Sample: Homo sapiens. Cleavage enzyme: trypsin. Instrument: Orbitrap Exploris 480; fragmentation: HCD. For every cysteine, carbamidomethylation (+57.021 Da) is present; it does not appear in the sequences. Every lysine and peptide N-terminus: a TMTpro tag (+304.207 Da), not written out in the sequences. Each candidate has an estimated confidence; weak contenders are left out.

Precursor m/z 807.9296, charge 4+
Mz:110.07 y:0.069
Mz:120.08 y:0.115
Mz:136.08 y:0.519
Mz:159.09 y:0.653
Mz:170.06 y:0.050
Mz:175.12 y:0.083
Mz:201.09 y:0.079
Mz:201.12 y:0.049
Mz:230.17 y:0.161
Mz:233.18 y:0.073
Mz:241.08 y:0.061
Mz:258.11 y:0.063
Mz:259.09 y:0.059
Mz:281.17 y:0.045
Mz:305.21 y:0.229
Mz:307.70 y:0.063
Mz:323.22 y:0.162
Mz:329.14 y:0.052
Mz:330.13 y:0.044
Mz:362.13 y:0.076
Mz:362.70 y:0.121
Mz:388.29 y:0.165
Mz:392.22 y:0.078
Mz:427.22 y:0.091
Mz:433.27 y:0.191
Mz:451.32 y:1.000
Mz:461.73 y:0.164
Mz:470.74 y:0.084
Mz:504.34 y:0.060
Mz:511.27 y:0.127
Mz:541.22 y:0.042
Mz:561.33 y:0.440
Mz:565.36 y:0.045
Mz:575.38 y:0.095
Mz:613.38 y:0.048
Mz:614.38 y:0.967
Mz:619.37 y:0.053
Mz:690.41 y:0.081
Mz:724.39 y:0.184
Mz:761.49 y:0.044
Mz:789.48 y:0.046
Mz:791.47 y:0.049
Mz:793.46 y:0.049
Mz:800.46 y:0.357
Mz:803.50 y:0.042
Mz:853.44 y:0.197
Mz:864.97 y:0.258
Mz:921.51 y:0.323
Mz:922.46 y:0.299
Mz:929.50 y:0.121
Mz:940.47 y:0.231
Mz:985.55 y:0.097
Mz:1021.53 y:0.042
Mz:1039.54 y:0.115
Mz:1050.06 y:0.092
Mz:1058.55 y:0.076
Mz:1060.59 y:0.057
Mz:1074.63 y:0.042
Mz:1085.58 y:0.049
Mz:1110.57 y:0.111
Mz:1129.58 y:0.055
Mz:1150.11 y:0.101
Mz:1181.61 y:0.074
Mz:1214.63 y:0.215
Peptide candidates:
#1 QQYESVAAKN[Deamidated]LQEAEEWYK selected as M+1 (confidence 90%)
Modifications: deamidation on N10
Elemental formula: C127[13C]21H226N28[15N]6O45
Monoisotopic mass: 3226.6968 Da
Explained intensity: 79%
From protein: Vimentin (VIM, P08670)
Observed mass: 3227.689 Da (M+1 peak)
Marked peaks:
y1 451.32
y2 614.38
immonium W 159.09
immonium Y 136.08
b2 561.33
y3 800.46
b11++ 921.51
b5-H2O 922.46
b10++ 864.97
b5 940.47
whole tag 305.21
b16++ 1214.63
b4 853.44
b1 433.27
b3 724.39
y4 929.50
b6 1039.54
b7 1110.57
b15++ 1150.11
b12++ 985.55
int. AAK 575.38
b13++ 1050.06
int. AAKN[Deamidated] 690.41
int. EA 201.09
y3-NH3++ 392.22
y5 1058.55
b8 1181.61
y2++ 307.70
int. QE 258.11
int. EE-H2O 241.08
int. AK 504.34
int. EE 259.09
y6 1129.58
int. AKN[Deamidated] 619.37
int. QEA 329.14
b14++ 1085.58
int. KN[Deamidated]LQ 789.48
int. EAE 330.13
b6-H2O 1021.53